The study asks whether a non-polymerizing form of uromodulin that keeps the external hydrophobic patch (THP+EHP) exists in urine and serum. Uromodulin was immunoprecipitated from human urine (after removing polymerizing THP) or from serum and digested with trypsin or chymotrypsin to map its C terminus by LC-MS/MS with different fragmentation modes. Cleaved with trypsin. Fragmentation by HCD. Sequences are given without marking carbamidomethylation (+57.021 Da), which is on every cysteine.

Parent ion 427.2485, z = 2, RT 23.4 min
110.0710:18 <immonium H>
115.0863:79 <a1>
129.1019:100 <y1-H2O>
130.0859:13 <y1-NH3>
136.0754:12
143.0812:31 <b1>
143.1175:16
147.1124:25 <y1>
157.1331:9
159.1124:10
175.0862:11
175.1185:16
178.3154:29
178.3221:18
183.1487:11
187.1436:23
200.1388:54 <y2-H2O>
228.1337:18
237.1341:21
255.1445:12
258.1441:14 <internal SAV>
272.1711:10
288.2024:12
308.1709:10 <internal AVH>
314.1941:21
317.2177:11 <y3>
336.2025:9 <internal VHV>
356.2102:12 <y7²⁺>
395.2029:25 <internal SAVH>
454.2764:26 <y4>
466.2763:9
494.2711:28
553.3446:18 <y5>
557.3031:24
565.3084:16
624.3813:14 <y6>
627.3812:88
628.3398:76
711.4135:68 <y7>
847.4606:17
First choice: (carb)-VSAVHVAK
Posterior probability: 85%
Competing matches: none in contention
Modifications: carbamylation on the N-terminus
Formula: C37H64N12O11
Calculated mass: 852.4818 Da
Matched intensity: 51%
Order not fixed by the main ion series: V6-A7